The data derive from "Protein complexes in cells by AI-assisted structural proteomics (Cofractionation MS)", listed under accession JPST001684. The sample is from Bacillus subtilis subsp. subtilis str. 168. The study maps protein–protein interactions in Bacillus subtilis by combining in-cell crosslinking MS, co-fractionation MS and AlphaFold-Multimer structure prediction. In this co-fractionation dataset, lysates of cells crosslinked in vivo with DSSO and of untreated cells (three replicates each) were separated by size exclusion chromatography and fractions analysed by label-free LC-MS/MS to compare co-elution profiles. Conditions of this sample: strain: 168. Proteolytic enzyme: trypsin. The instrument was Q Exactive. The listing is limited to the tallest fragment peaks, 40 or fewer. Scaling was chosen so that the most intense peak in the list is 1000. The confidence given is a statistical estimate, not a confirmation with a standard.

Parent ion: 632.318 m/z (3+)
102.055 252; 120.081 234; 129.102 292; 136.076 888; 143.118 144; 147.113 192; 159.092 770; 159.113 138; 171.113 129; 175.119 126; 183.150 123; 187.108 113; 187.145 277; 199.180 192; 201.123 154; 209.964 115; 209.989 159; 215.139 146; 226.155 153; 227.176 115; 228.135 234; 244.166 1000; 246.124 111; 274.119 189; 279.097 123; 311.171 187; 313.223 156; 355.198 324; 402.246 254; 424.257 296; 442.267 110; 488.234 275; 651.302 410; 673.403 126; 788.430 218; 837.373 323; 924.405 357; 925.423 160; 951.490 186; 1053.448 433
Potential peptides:
1. LGGLTITSVESWYDEPK (99%)
Modifications: none
Elemental formula: C86H131N19O29
Theoretical neutral mass: 1893.9360 Da
Intensity explained: 74%
Bond coverage: 11 of 16
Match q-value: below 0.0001
Protein: Coproporphyrin III ferrochelatase (cpfC, P32396)
Protein's organism: Bacillus subtilis
Measured neutral mass: 1893.932 Da
Residues the ladder does not order: L1-G2, L4-T5, I6-V9
Assignments:
147.11 → y1 +K
244.17 → y2 +P
187.11 → y3++ +E
488.23 → y4 +D
651.30 → y5 +Y
837.37 → y6 +W
924.41 → y7 +S
1053.45 → y8 +E
171.11 → b2 +LG
228.14 → b3 +G
442.27 → b5 +LT
129.10 → y1-H2O
226.16 → y2-H2O
355.20 → y3-H2O
424.26 → b5-H2O
143.12 → a2
187.15 → int. LT-CO
215.14 → int. LT
246.12 → int. SW-CO
274.12 → int. SW
279.10 → int. YD
102.06 → imm. E
136.08 → imm. Y
159.09 → imm. W